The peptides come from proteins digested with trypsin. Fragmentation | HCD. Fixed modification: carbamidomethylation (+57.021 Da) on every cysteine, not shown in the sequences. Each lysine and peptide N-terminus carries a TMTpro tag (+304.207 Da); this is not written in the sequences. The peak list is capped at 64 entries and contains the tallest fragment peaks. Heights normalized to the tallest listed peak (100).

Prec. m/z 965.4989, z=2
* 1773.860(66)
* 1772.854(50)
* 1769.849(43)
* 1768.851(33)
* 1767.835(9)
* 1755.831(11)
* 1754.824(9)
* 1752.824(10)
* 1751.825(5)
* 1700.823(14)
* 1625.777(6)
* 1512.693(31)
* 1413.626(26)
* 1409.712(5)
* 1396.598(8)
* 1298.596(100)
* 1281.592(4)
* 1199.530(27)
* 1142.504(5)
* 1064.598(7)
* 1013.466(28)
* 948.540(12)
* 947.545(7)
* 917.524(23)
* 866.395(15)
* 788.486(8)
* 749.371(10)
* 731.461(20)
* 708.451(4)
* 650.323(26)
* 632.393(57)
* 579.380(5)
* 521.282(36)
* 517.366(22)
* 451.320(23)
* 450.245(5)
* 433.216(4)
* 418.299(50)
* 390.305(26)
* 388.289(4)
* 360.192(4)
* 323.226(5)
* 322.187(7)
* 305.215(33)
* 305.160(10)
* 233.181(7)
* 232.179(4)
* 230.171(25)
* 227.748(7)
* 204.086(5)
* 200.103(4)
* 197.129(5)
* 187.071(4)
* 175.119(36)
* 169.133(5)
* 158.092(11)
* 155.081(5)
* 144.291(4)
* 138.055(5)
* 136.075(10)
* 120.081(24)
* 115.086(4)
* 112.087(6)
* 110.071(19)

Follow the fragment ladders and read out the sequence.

The neutral mass of the precursor (m/z 965.4989, 2+) is 1928.983 Da.

y fragments, read from the C-terminus, starting with one water and one proton (19.018):
y1 175.119: +156.101 = R
y2 322.187: +147.068 = F
y3 450.245: +128.058 = Q
y4 521.282: +71.037 = A
y5 650.323: +129.041 = E
y7 866.395: +216.072 = a gap that may be D + T, or E + S (this step gives no order)
y8 1013.466: +147.071 = F
y9 1142.504: +129.038 = E
y10 1199.530: +57.026 = G
y11 1298.596: +99.066 = V
y12 1413.626: +115.030 = D
y13 1512.693: +99.067 = V
From the end of the y ladder to the whole peptide (MH+): 417.30 = L/I with the terminal +304.21

b series, reading in from the N-terminus, initial value a proton (1.007):
b1 418.299: +417.292 = L/I with the terminal +304.21
b2 517.366: +99.067 = V
b3 632.393: +115.027 = D
b4 731.461: +99.068 = V
b5 788.486: +57.025 = G
b6 917.524: +129.038 = E
b7 1064.598: +147.074 = F
b ion 1409.712: +345.114 = a stretch that the mass alone does not identify

Reading, N- to C-terminus: LVDVGEF[gap 216.072]EAQFR (unresolved stretches are given as masses). Each L may be isoleucine.

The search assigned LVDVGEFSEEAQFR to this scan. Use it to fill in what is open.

The gap of 216.072 is SE, calculated 216.075.
Total: 1928.980 Da calculated, 1928.983 Da from the precursor.

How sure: 0.99
Fragment matches:
- 1298.596: y11
- 632.393: b3
- 418.299: b1
- 175.119: y1
- 521.282: y4
- 305.215: tag ion
- 1512.693: y13
- 1013.466: y8
- 1199.530: y10
- 650.323: y5
- 390.305: a1
- 1413.626: y12
- 120.081: immonium F
- 917.524: b6
- 517.366: b2
- 731.461: b4
- 866.395: y7
- 158.092: y1-NH3
- 305.160: y2-NH3
- 788.486: b5
- 1396.598: y12-NH3
- 322.187: y2
- 1064.598: b7
- 112.087: immonium R-NH3
- 1409.712: b10
- 450.245: y3
- 1142.504: y9
- 200.103: int(AQ)
- 433.216: y3-NH3
- 187.071: int(GE)